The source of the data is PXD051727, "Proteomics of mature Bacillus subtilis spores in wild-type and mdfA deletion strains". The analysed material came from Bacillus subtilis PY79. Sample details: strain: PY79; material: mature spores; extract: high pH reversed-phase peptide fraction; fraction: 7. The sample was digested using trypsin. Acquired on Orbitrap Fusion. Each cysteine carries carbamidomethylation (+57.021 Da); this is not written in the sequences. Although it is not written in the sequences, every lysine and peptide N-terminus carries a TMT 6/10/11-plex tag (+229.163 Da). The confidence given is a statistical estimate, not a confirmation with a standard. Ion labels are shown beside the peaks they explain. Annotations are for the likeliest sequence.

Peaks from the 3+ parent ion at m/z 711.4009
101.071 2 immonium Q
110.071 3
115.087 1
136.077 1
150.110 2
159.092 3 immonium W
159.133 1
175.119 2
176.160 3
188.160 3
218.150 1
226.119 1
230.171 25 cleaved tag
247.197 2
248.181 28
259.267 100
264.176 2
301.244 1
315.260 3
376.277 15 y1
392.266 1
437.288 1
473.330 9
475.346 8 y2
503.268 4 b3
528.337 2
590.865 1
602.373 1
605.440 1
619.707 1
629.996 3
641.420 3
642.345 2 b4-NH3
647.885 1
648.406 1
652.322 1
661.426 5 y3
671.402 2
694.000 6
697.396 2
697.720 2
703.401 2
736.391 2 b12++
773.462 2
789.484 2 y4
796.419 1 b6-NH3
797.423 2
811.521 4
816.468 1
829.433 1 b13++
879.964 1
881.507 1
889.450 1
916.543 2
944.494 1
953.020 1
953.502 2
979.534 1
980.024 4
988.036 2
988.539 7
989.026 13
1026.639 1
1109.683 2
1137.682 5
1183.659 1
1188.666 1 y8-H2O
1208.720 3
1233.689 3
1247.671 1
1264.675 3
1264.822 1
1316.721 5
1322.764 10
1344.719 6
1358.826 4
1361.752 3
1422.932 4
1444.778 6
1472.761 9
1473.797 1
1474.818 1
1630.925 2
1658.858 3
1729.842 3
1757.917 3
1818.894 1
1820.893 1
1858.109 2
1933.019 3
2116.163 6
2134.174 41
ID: TGDRPGITTSQQWVK, probability 90%
Theoretical neutral mass: 2131.1791 Da
Cleavages seen: 5 of 14
Taxon: Bacillus subtilis
Neutral mass: 2131.181 Da
Residues whose order the peaks leave open: T1-D3, R4-Q11